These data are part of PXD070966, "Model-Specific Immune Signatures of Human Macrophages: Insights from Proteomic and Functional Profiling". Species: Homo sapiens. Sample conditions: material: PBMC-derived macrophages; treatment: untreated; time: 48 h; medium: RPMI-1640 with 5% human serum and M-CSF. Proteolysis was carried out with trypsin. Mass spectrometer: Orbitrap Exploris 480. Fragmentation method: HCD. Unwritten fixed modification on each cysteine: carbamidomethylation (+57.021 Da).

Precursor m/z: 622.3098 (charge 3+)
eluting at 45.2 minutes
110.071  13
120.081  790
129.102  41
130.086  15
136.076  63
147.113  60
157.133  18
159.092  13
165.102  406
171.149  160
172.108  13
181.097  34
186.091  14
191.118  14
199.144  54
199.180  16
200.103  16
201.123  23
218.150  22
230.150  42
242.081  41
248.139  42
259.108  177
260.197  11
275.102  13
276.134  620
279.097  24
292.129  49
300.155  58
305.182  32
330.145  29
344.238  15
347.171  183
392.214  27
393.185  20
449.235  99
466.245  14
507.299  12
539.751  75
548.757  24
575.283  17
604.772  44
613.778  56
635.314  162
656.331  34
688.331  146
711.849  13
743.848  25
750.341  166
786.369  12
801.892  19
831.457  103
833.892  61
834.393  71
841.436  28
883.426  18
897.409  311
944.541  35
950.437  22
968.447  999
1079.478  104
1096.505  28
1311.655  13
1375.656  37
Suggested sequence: VVYQPEHM(+15.99)SFEELLK
ID confidence: fairly high
Next best: none close
Molecular formula: C85H129N19O26S; Calculated monoisotopic mass: 1863.9077 Da; Precursor error: -0.1 ppm; Share of listed intensity explained: 28%; Organism: Homo sapiens; Measured neutral mass: 1863.908 Da; Residues the ladder does not order: Y3-Q4, P5-E6, H7-L13
What each peak is: Imm-H (110.071), Imm-F (120.081), y1-H2O (129.102), y1-NH3 (130.086), Imm-Y (136.076), y1 (147.113), a2 (171.149), b2 (199.144), y2 (260.197), y9²⁺ (575.283), y11-CH4SO²⁺ (656.331), y11²⁺ (688.331), y12-NH3²⁺ (743.848), y13-CH4SO²⁺ (801.892), y13²⁺ (833.892), y13²⁺ iso1 (834.393), y14²⁺ (883.426), y11-CH4SO (1311.655), y11 (1375.656)
Apparently also in the isolation window: FQAFDWGSSAK (2+, m/z 622.29): y2 (218.150), b2 (276.134), y3 (305.182), b3 (347.171), y4 (392.214), y5 (449.235), y6 (635.314), y7 (750.341), y8 (897.409), y9 (968.447), y10 (1096.505)